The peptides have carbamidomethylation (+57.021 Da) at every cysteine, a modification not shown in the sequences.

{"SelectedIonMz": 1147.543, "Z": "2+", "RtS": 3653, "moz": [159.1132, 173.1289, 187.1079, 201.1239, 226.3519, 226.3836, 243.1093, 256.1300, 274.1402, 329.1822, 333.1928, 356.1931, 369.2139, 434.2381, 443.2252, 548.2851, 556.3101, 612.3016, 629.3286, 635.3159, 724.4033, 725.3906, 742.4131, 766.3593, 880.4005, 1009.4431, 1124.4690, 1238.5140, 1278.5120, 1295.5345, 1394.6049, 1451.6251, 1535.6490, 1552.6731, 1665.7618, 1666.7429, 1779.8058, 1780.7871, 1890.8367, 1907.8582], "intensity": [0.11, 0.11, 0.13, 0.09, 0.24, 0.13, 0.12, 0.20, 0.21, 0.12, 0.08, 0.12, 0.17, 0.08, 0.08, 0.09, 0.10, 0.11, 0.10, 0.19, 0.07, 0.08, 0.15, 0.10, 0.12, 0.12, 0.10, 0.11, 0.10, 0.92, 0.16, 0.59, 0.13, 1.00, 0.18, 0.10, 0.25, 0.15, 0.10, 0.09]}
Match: SVSIQNITGVGNDENMSNTWK (0.99)
PTMs: none | Chemical formula: C95H152N28O36S | Explained intensity: 90% | Bonds covered: 18 of 20 | Protein: A-kinase anchor protein 13 (AKAP13, Q12802) | Protein positions: 1904-1924 | Residues the ladder does not order: S1-V2, W20-K21
Identified fragments:
| m/z | ion |
|---|---|
| 333.1928 | y(2) +WK |
| 434.2381 | y(3) +T |
| 548.2851 | y(4) +N |
| 635.3159 | y(5) +S |
| 766.3593 | y(6) +M |
| 880.4005 | y(7) +N |
| 1009.4431 | y(8) +E |
| 1124.4690 | y(9) +D |
| 1238.5140 | y(10) +N |
| 1295.5345 | y(11) +G |
| 1394.6049 | y(12) +V |
| 1451.6251 | y(13) +G |
| 1552.6731 | y(14) +T |
| 1665.7618 | y(15) +I |
| 1779.8058 | y(16) +N |
| 1907.8582 | y(17) +Q |
| 187.1079 | b(2) +SV |
| 274.1402 | b(3) +S |
| 629.3286 | b(6) +IQN |
| 742.4131 | b(7) +I |
| 1278.5120 | y(11)-NH3 |
| 1535.6490 | y(14)-NH3 |
| 1890.8367 | y(17)-NH3 |
| 256.1300 | b(3)-H2O |
| 369.2139 | b(4)-H2O |
| 612.3016 | b(6)-NH3 |
| 724.4033 | b(7)-H2O |
| 725.3906 | b(7)-NH3 |
| 159.1132 | a(2) |
| 173.1289 | int SI-CO |
| 201.1239 | int SI |
| 243.1093 | int QN |
| 329.1822 | int SIQ |
| 356.1931 | int IQN |
| 443.2252 | int SIQN |

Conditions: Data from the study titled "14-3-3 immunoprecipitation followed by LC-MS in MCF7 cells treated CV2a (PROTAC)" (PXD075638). organism=Homo sapiens. Experimental condition: strain: MCF7; material: cells; extract: pan-14-3-3 immunoprecipitation. Digestion was done with trypsin. How were the spectra acquired? On Orbitrap Exploris 480, using HCD.